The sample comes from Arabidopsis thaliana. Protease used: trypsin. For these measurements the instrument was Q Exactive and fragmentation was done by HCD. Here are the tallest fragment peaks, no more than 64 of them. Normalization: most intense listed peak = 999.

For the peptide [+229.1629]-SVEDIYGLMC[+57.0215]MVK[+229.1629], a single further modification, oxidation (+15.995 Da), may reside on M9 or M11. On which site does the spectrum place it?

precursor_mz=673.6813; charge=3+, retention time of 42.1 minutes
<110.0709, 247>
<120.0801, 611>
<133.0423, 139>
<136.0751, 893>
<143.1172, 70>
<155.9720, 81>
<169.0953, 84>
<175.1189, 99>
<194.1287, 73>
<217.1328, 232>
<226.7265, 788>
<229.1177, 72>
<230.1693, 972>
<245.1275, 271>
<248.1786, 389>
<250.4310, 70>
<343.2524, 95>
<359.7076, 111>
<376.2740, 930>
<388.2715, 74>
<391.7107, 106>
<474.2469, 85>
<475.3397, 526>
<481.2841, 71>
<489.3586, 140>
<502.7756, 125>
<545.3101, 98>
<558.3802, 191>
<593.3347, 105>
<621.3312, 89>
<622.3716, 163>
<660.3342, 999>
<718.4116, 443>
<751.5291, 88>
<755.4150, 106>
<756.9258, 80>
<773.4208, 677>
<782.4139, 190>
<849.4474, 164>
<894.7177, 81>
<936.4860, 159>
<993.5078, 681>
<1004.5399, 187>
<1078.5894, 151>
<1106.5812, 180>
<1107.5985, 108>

y4(2+) at 391.7107, y3 at 622.3716 and y4 at 782.4139: consistent with M11, not with M9. Modified at M11: [+229.1629]-SVEDIYGLMC[+57.0215]M[+15.9949]VK[+229.1629].

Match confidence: near certain
Peaks accounted for: {"b4": 660.3342, "cleaved tag": 230.1693, "y1": 376.2740, "immonium Y": 136.0751, "b7": 993.5078, "b5": 773.4208, "y2": 475.3397, "y4-CH4SO": 718.4116, "internal-LM": 245.1275, "internal-LM-CO": 217.1328, "y3-CH4SO": 558.3802, "y4": 782.4139, "b8": 1106.5812, "y5-CH4SO": 849.4474, "y3": 622.3716, "b6": 936.4860, "a8": 1078.5894, "immonium C(cam)": 133.0423, "y4-CH4SO(2+)": 359.7076, "b8 isotope": 1107.5985, "y4(2+)": 391.7107, "b5-H2O": 755.4150, "b3": 545.3101, "a2": 388.2715, "internal-VE": 229.1177}